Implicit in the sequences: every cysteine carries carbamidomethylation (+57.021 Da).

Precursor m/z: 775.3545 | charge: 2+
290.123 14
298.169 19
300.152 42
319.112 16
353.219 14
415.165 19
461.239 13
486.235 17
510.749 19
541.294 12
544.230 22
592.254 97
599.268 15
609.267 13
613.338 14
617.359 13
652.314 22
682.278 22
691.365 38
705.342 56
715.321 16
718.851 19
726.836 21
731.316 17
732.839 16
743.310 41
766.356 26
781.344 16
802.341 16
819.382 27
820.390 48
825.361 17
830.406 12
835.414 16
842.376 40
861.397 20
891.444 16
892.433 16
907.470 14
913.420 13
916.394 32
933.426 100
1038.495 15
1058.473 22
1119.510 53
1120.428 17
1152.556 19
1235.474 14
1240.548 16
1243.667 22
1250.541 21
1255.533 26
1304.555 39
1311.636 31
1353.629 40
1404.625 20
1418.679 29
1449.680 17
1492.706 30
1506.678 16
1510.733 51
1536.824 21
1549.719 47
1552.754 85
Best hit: LGEMWNNLSDNEK
Confidence: firm
Modifications: none | Bond coverage: 6 of 12 | Precursor neutral mass: 1548.694 Da
Ion assignments: y5 at 592.25 | y6 at 705.34 | y7 at 819.38 | y8 at 933.43 | y9 at 1119.51 | y10 at 1250.54 | b3 at 300.15 | b6 at 731.32 | y8-NH3 at 916.39 | b5-H2O at 599.27 | p-H2O^2+ at 766.36

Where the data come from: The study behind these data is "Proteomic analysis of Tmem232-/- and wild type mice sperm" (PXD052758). The sample analysed here came from Mus musculus. Sample details: material: sperm from caudal epididymis; time: 8 weeks old; multiplexed genotypes: Tmem232 knockout and wild type. The proteins were cleaved with trypsin. Instrument = timsTOF Pro. Where isotope peaks gave a fragment's charge, it was converted to its singly charged m/z.